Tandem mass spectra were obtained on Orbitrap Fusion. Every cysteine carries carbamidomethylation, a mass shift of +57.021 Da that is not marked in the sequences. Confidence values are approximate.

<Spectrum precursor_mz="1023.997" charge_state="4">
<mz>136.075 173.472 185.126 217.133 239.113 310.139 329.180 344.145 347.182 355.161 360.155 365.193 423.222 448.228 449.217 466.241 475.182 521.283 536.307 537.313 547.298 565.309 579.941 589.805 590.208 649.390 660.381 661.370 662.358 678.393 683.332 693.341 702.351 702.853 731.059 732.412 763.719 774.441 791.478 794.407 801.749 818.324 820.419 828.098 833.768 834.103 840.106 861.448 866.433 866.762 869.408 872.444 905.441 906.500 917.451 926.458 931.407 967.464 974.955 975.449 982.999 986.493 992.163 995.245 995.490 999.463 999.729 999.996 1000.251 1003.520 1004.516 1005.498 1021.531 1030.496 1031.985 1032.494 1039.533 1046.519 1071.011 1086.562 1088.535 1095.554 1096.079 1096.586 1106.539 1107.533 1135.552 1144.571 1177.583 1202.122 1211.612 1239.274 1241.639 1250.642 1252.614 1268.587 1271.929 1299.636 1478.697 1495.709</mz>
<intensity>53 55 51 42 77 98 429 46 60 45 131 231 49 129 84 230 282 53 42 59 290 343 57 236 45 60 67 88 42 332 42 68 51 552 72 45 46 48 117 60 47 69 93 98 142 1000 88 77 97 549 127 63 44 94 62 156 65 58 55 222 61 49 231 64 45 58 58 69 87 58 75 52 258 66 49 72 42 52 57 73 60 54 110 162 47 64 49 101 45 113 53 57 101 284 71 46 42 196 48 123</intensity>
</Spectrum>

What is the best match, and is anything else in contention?
INHTVILDDPFDDPPDLLIPDR(+10)S(ph)PEPTR(+10)EQLDSGR(+10)
ID confidence: 99%

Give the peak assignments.
y1 185.126, int(HT) 239.113, int(DPP) 310.139, y3 329.180, int(LDD) 344.145, b3-H2O 347.182, int(DPF) 360.155, b3 365.193, int(PPDL) 423.222, b4-H2O 448.228, b4-NH3 449.217, b4 466.241, int(DDPF) 475.182, int(PPDLL) 536.307, a5 537.313, b5-H2O 547.298, b5 565.309, y14^3+ 579.941, y10^2+ 589.805, int(PPDLLI) 649.390, b6-H2O 660.381, b6-NH3 661.370, b6 678.393, y12^2+ 702.853, y19^3+ 763.719, b7 791.478, y14-H3PO4^2+ 820.419, y22^3+ 866.762, y14^2+ 869.408, b8 906.500, y16-H3PO4^2+ 926.458, y16^2+ 975.449, y17-H3PO4^2+ 982.999, b9-H2O 1003.520, b9-NH3 1004.516, b9 1021.531, y17^2+ 1031.985, y17^2+ M+1 1032.494, y18-H3PO4^2+ 1039.533, y18^2+ 1088.535, y19-H3PO4^2+ 1096.079, y19-H3PO4^2+ M+1 1096.586, y21-H3PO4^2+ 1202.122, y22-H3PO4^2+ 1250.642, y22^2+ 1299.636, b13 1495.709

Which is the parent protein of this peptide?
Peptidyl-prolyl cis-trans isomerase-like 4 (PPIL4, Q8WUA2), residues 156 to 190.

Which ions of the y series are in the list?
y1, y3, y10, y12, y14, y16, y17, y18, y19 and y22.

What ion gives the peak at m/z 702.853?
Peak at m/z 702.853, assigned y12^2+: the last 12 residues (PEPTREQLDSGR), charge 2+.